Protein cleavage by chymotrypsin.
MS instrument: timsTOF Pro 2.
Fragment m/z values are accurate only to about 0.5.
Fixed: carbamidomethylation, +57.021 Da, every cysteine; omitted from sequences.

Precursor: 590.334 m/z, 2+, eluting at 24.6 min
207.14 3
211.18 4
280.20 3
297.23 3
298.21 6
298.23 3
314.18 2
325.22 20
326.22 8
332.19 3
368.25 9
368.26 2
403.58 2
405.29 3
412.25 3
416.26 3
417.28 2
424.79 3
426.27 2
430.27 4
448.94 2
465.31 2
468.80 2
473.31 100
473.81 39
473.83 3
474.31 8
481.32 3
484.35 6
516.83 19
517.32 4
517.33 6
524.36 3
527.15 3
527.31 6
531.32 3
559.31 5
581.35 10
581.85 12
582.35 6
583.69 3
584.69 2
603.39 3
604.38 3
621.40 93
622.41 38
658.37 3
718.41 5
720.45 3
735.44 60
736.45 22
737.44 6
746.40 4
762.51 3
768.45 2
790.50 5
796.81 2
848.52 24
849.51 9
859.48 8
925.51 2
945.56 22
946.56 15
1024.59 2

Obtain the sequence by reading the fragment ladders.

The precursor sits at m/z 590.334 with charge 2+, so the neutral mass is 1178.653 Da.

y-ion ladder, read starting at the C-terminus, from H2O plus a proton (19.018):
y? 524.36: +505.34 = a stretch that the mass alone does not identify
y? 621.40: +97.04 = P
y? 735.44: +114.04 = N
y? 848.52: +113.08 = L/I
y? 945.56: +97.04 = P
Going from the last y ion to the whole peptide (MH+): 234.10 = possibly A + Y, or F + S, or H + P, or M(+15.99) + S (order not shown)

Stepping through the b ions from the N-terminus, beginning from a proton (1.007):
b? 332.19: +331.18 = a stretch that the mass alone does not identify
b? 559.31: +227.12 = possibly A + R, or K/Q + V, or L/I + N (order not shown)
b? 925.51: +366.20 = a stretch that the mass alone does not identify
b? 1024.59: +99.08 = V
From the last b ion to the whole peptide (MH+, less water): 137.06 = H

The complement of y 524.36 lies 269.20 from b 925.51: possibly L/I + R (order not shown)

What the steps support is <gap 234.10>PLNP<gap 269.20>VH; they leave the rest open. Mass does not tell L from I, so L stands for either.

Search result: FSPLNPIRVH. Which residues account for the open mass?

FS weighs 234.100, for the gap of 234.10.
IR weighs 269.185, for the gap of 269.20.
Total: 1178.656 Da calculated, 1178.653 Da from the precursor.

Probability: 99%
Peak labels: 207.14 a2; 314.18 b3-H2O; 332.19 b3; 368.25 y6++; 473.31 y8++; 516.83 y9++; 524.36 y4; 559.31 b5; 581.35 prec-H2O++; 604.38 y5-NH3; 621.40 y5; 622.41 y5 isotope; 718.41 y6-NH3; 735.44 y6; 736.45 y6 isotope; 848.52 y7; 849.51 y7 isotope; 925.51 b8; 945.56 y8; 946.56 y8 isotope; 1024.59 b9